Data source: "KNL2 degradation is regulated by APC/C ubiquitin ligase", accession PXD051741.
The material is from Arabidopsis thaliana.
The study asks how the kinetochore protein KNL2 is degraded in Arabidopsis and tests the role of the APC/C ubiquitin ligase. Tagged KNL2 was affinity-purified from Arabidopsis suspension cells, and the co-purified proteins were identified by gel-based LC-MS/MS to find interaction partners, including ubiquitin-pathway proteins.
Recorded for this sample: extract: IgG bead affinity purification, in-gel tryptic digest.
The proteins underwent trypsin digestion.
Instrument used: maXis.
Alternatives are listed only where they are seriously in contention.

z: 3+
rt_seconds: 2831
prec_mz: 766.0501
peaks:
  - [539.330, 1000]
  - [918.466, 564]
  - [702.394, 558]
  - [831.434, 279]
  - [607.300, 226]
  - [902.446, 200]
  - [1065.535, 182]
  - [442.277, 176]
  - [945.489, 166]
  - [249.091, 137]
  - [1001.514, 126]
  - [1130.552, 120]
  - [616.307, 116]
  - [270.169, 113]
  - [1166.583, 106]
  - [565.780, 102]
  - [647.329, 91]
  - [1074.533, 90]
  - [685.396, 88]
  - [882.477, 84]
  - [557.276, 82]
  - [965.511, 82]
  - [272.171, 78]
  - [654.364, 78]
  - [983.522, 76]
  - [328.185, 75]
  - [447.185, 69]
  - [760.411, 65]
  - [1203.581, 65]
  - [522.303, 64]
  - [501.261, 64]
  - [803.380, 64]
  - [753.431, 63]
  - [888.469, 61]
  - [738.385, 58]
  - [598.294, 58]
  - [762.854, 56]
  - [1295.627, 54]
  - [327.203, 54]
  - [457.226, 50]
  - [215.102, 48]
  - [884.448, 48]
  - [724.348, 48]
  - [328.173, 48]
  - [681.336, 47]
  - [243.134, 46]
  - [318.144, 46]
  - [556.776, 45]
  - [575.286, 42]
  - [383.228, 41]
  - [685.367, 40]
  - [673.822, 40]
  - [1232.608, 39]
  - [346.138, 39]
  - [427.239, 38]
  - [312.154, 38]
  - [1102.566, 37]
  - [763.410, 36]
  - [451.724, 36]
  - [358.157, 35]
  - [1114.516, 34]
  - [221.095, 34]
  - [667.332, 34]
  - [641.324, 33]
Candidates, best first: {"M(ox)TPTKPMVVETFSEYPPLGR": "99%"}
Modifications: oxidation on M1
Elemental formula: C103H162N24O31S2
Calculated monoisotopic mass: 2295.1279 Da
Backbone bonds with an ion: 13 of 19
Measured neutral mass: 2295.128 Da
What each peak is:
y5: 539.330
y8: 918.466
y6: 702.394
y7: 831.434
b11-H2O++: 607.300
b8: 902.446
y9: 1065.535
y4: 442.277
b2: 249.091
b9: 1001.514
b10: 1130.552
b11++: 616.307
y5++: 270.169
y10: 1166.583
b10++: 565.780
b5-H2O: 557.276
int(PTKPMV): 654.364
int(VVE): 328.185
b4: 447.185
y5-NH3: 522.303
b9++: 501.261
b7: 803.380
y13-H2O++: 738.385
y11: 1295.627
int(PTK): 327.203
b13-H2O++: 724.348
b10-H2O++: 556.776
b5: 575.286
y6-NH3: 685.367
int(PMVV): 427.239
a10: 1102.566
b8++: 451.724
a2: 221.095